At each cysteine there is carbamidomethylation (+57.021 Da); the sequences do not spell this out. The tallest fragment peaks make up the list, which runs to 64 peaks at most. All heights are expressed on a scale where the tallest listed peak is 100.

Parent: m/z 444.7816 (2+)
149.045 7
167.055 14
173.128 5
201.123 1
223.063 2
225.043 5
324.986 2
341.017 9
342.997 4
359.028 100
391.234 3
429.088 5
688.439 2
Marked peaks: {"173.128": "a2", "391.234": "y3", "688.439": "y6", "201.123": "b2"}
Best hit: SLAILPFK
Conf.: 0.90
Precursor mass error: +0.7 ppm
Share of listed intensity explained: 7%
Bond coverage: 2 of 7
Residues whose order the peaks leave open: S1-L2, A3-L5, P6-K8

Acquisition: Sample from Phaffia rhodozyma. Conditions of this sample: strain: CBS 6938; material: cells; time: 12 h culture; extract: K-ε-GG ubiquitin remnant peptide enrichment. Digestion: trypsin. The peptide ions were fragmented by HCD; the mass spectrometer was Q Exactive HF-X.